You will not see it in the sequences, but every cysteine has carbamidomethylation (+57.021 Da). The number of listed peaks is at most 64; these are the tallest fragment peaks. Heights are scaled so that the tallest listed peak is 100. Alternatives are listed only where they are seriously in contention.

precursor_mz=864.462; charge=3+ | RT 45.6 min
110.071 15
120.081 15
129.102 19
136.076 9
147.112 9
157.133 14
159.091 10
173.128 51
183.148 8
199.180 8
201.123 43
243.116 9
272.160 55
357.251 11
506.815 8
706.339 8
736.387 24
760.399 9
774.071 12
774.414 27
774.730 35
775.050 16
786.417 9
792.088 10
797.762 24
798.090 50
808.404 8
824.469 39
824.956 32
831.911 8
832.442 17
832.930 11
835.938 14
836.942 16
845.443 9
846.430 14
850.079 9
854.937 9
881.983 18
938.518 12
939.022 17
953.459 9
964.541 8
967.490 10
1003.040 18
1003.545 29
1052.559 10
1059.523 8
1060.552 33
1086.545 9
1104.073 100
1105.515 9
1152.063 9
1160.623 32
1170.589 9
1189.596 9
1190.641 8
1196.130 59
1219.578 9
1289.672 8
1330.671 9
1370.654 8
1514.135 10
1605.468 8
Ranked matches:
1. SIAISDELDKETVTFNSSLLRPR [90%]
Modifications: none; Molecular formula: C112H187N31O39; Calculated mass: 2590.3602 Da; Share of listed intensity explained: 46%; Bond coverage: 10 of 22; Measured neutral mass: 2590.364 Da; Order taken from the database: S1-I2, K10-V13, T14-R21, P22-R23
Assignments: 120.081 imm F; 173.128 a2; 201.123 b2; 272.160 b3; 824.469 y14++; 881.983 y15++; 938.518 y16++; 939.022 y16++ iso1; 1003.040 y17++; 1003.545 y17++ iso1; 1060.552 y18++; 1104.073 y19++; 1160.623 b21++; 1190.641 y10; 1196.130 y21++

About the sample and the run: Recorded for this sample: run type: standard. Which fragmentation method? HCD. These are synthetic peptides, not a digest.